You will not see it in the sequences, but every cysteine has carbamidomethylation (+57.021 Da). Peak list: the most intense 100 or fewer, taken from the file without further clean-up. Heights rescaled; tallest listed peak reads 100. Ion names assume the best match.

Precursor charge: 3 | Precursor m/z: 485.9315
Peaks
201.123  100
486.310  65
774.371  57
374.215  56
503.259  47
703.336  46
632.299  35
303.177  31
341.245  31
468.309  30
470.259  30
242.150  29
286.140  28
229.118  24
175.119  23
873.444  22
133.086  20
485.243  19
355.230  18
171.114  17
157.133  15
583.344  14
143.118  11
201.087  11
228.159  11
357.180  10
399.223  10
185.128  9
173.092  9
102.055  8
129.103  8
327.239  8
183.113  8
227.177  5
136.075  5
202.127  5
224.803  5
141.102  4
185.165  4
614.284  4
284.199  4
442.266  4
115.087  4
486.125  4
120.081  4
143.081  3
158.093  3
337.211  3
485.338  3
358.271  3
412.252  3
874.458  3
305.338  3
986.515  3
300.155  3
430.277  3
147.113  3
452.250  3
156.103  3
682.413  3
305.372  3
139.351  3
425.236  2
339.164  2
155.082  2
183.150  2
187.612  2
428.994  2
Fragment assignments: 175.12: y1, 303.18: y3, 374.22: y4, 187.61: y4²⁺, 503.26: y5, 632.30: y6, 703.34: y7, 774.37: y8, 873.44: y9, 986.52: y10, 229.12: b2, 286.14: b3, 399.22: b4, 470.26: b5, 583.34: b6, 682.41: b7, 158.09: y1-NH3, 614.28: y6-H2O, 452.25: b5-H2O, 201.12: a2, 442.27: a5, 115.09: internal-AA-CO, 143.08: internal-AA, 143.12: internal-LG-CO, 157.13: internal-LA-CO, 171.11: internal-LG, 173.09: internal-AE-CO, 185.13: internal-LA, 201.09: internal-AE, 242.15: internal-GLA, 284.20: internal-LGL, 102.06: immonium E, 202.13: a2 isotope
Match: DLGLAIVAAEEAGAR - 0.99
Formula: C62H106N18O22; Calculated mass: 1454.7729 Da; Bond coverage: 12 of 14; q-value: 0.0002; Order not shown by the fragments: D1-L2, G13-A14

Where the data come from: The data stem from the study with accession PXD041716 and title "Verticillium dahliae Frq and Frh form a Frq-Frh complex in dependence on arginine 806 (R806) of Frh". The origin of the sample is Verticillium dahliae JR2. Proteins were digested with trypsin. Source instrument: Q Exactive HF. Fragment m/z values are singly charged equivalents where a charge could be assigned, and as recorded otherwise.